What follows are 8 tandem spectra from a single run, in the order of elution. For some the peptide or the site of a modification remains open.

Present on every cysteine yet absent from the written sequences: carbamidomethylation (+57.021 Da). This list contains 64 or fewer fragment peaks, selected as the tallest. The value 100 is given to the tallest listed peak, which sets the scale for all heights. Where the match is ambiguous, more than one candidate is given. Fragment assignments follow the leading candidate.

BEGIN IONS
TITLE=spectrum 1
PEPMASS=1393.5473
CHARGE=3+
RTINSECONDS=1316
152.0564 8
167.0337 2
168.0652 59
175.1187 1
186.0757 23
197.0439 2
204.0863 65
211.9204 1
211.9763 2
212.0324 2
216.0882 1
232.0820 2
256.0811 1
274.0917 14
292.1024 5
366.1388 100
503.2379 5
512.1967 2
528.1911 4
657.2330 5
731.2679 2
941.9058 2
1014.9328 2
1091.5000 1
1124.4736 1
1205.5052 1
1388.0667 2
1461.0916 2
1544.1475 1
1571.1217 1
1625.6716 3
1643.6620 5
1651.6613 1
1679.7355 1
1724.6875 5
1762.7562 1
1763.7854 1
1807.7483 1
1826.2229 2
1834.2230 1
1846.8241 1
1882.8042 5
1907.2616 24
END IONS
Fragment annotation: 175.12 y1, 503.24 y4, 1091.50 y9, 168.07 HexNAc-2H2O oxonium, 186.08 HexNAc-H2O oxonium, 204.09 HexNAc oxonium, 366.14 HexHexNAc oxonium, 512.20 HexHexNAcFuc oxonium, 528.19 Hex2HexNAc oxonium, 941.91 Y1++, 1014.93 Y1+Fuc++, 1124.47 Y3++, 1205.51 Y4++, 1679.74 Y0, 1882.80 Y1
Best match: CKGNESSLWDCPAR plus an N-glycan near 2499 Da; its composition is open, probability 90%

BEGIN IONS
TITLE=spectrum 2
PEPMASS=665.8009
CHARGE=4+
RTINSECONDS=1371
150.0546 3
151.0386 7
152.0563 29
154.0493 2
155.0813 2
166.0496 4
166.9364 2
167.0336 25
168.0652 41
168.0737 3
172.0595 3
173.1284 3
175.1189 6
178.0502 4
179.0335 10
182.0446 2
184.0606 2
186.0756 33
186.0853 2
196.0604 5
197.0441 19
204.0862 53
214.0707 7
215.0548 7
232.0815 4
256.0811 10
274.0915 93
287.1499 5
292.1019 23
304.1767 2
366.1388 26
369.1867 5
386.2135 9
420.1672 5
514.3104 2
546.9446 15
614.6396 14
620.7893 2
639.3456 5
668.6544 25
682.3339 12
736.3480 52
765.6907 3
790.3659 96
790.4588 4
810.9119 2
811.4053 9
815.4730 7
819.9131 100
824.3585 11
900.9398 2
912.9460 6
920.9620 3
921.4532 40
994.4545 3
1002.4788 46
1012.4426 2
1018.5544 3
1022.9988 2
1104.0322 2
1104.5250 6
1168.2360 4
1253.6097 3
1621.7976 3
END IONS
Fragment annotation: 175.12 y1, 386.21 y3, 514.31 y4, 815.47 y7, 304.18 b2, 824.36 b6, 1012.44 b8, 1253.61 b10, 369.19 y3-NH3, 287.15 b2-NH3, 168.07 HexNAc-2H2O oxonium, 186.08 HexNAc-H2O oxonium, 204.09 HexNAc oxonium, 274.09 NeuAc-H2O oxonium, 292.10 NeuAc oxonium, 366.14 HexHexNAc oxonium, 546.94 Y0+++, 614.64 Y1+++, 819.91 Y0++, 921.45 Y1++
Best match: FREFEDSTLKPNR + O-linked sugar of composition HexNAc2Hex2NeuAc1 (+1021.360 Da) (site open), probability 90%

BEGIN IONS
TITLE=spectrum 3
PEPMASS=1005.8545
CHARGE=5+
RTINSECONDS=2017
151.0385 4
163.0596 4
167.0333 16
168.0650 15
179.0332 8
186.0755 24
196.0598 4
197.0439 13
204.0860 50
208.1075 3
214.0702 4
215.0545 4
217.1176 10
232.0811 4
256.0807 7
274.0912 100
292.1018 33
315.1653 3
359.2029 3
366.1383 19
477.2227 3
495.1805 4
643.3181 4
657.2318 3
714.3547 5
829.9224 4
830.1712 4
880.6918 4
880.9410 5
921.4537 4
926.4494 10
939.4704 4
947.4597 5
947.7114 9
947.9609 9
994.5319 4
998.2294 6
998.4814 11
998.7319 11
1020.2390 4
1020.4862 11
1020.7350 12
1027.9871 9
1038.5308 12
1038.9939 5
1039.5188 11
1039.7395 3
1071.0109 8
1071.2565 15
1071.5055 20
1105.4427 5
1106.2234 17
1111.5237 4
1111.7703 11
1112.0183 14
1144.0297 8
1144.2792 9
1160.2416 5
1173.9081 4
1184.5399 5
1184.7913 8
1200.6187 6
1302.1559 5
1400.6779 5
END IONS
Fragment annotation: nothing assigned
Best match: no peptide assigned

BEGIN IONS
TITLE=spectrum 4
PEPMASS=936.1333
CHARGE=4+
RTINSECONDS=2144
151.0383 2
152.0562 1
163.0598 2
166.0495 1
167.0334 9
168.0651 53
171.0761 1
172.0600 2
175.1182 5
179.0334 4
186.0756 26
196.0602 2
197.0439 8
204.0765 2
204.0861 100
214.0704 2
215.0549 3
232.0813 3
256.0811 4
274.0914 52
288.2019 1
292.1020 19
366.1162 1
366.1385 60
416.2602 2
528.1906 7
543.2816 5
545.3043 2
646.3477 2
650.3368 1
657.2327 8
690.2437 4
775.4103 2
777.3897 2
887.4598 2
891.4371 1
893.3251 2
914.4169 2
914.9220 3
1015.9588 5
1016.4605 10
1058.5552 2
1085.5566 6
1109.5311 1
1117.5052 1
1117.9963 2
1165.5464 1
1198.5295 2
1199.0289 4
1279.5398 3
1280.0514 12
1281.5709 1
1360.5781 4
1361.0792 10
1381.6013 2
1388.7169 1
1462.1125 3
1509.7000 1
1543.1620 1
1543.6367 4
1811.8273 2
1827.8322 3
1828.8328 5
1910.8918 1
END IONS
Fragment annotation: 175.12 y1, 288.20 y2, 416.26 y3, 545.30 y4, 646.35 y5, 777.39 y6, 891.44 y7, 168.07 HexNAc-2H2O oxonium, 186.08 HexNAc-H2O oxonium, 204.09 HexNAc oxonium, 274.09 NeuAc-H2O oxonium, 292.10 NeuAc oxonium, 366.14 HexHexNAc oxonium, 528.19 Hex2HexNAc oxonium, 657.23 HexHexNAcNeuAc oxonium, 914.42 Y0++, 1015.96 Y1++, 1117.51 Y2++, 1198.53 Y3++, 1279.54 Y4++, 1360.58 Y5++, 1827.83 Y0, 914.92 Y0++ 13C, 1016.46 Y1++ 13C, 1199.03 Y3++ 13C, 1361.08 Y5++ 13C, 1828.83 Y0 13C
Best match: GTFTDCALAN(+1913.68)MTEQIR, probability 90%
Theoretical neutral mass: 3740.5061 Da | Order not shown by the fragments: G1-A9

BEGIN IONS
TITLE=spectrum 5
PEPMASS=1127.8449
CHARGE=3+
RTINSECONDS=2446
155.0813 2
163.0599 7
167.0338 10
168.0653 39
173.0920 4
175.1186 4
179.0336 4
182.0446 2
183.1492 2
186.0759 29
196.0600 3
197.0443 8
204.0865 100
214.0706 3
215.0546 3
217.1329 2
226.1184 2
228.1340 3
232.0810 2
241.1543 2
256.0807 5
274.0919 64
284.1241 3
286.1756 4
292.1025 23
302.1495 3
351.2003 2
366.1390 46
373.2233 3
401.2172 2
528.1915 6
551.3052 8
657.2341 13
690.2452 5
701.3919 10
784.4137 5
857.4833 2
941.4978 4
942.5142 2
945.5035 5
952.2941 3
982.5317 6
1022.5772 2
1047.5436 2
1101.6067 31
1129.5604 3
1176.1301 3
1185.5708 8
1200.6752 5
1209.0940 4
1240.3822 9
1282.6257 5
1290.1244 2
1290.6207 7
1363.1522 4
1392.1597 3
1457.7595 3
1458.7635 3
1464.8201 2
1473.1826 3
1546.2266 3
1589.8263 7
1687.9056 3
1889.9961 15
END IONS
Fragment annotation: 175.12 y1, 173.09 b2, 286.18 b3, 155.08 b2-H2O, 168.07 HexNAc-2H2O oxonium, 186.08 HexNAc-H2O oxonium, 204.09 HexNAc oxonium, 274.09 NeuAc-H2O oxonium, 292.10 NeuAc oxonium, 366.14 HexHexNAc oxonium, 528.19 Hex2HexNAc oxonium, 657.23 HexHexNAcNeuAc oxonium, 945.50 Y1++, 1209.09 Y4++, 1290.12 Y5++, 1890.00 Y1, 1290.62 Y5++ 13C
Best match: TALFPDLLAQGNASLR carrying about 1695 Da of N-glycan of unsettled composition, probability 90%

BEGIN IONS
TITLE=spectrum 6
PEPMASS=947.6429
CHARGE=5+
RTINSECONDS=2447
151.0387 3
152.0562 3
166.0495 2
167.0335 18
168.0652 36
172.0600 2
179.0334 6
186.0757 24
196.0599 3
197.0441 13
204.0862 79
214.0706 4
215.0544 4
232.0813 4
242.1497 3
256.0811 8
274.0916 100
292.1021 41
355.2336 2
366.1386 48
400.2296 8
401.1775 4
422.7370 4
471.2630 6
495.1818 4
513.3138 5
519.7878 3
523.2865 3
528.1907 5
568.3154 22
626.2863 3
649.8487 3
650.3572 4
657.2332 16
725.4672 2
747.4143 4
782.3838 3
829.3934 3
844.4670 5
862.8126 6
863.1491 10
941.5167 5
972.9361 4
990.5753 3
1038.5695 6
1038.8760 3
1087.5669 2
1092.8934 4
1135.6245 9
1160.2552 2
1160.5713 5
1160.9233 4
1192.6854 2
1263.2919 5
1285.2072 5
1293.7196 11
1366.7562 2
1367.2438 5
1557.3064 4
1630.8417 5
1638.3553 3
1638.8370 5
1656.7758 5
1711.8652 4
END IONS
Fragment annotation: 400.23 y4, 513.31 y5, 725.47 y7, 990.58 y10, 242.15 b2, 355.23 b3, 523.29 b5-NH3, 168.07 HexNAc-2H2O oxonium, 186.08 HexNAc-H2O oxonium, 204.09 HexNAc oxonium, 274.09 NeuAc-H2O oxonium, 292.10 NeuAc oxonium, 366.14 HexHexNAc oxonium, 528.19 Hex2HexNAc oxonium, 657.23 HexHexNAcNeuAc oxonium, 862.81 Y1+++, 1293.72 Y1++, 1366.76 Y1+Fuc++, 1557.31 Y4++, 401.18 int(NNTA), 863.15 Y1+++ 13C
Best match: QLINALQIN(+2350.83)NTAVGHALVLPAGR, probability 90%
Theoretical neutral mass: 4733.1799 Da | Order not shown by the fragments: Q1-L2, N4-V13, G14-A16, L17-V18, P20-R23

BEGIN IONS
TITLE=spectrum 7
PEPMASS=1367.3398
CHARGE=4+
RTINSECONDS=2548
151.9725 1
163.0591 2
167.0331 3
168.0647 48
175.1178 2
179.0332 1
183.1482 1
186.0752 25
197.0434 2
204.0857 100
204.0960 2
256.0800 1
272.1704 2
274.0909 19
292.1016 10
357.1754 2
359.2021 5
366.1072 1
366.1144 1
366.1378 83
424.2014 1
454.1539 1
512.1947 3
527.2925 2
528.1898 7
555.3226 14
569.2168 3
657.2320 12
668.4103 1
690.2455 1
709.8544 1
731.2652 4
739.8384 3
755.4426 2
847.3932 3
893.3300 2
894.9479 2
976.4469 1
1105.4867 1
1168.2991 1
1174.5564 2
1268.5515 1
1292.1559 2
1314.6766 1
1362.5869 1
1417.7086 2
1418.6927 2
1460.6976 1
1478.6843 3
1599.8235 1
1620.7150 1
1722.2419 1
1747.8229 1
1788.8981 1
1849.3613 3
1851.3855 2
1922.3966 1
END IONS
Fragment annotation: 175.12 y1, 272.17 y2, 359.20 y3, 555.32 y5, 668.41 y6, 755.44 y7, 357.18 b4, 168.06 HexNAc-2H2O oxonium, 186.08 HexNAc-H2O oxonium, 204.09 HexNAc oxonium, 366.14 HexHexNAc oxonium, 512.19 HexHexNAcFuc oxonium, 528.19 Hex2HexNAc oxonium, 1747.82 Y0++, 1849.36 Y1++, 1922.40 Y1+Fuc++
Best match: DAVAFTCEPETQDATYLWWVNNQSLPVSPR carrying about 1972 Da of N-glycan of unsettled composition, probability 90%

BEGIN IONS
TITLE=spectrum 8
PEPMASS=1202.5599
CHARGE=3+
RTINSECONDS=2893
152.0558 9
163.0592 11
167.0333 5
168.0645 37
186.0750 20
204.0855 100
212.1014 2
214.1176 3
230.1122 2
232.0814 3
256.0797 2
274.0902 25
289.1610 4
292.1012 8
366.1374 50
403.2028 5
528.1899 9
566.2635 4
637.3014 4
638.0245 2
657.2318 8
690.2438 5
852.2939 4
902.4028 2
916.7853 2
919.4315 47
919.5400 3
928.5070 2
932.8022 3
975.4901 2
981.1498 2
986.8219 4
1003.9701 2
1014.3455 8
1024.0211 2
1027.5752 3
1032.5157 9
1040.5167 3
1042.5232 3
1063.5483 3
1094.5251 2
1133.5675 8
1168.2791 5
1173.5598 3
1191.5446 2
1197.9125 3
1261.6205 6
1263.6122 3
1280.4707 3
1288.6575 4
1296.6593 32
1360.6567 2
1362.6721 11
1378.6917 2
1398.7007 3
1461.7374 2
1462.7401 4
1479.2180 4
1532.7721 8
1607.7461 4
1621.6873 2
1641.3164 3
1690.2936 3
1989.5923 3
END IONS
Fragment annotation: 289.16 y2, 403.20 y3, 566.26 y4, 637.30 y5, 919.43 y8, 1032.52 y9, 1133.57 y10, 1261.62 y11, 1362.67 y12, 1461.74 y13, 1532.77 y14, 214.12 b2, 928.51 b9, 1027.58 b10, 902.40 y8-NH3, 168.06 HexNAc-2H2O oxonium, 186.08 HexNAc-H2O oxonium, 204.09 HexNAc oxonium, 366.14 HexHexNAc oxonium, 528.19 Hex2HexNAc oxonium, 1094.53 Y5+++, 1296.66 Y1++, 1479.22 Y3++, 212.10 int(PN), 230.11 int(TQ)
Best match: VNLTTNTIAVTQTLPNAAYNNR plus an N-glycan near 1216 Da; its composition is open, probability 90%

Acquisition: Proteins digested either in solution (ISD) or by protein aggregation capture (PAC); optional plasma pretreatments coded SMSC and RPR; LC-MS/MS proteomics. Protein cleavage by trypsin. Fragmentation: HCD.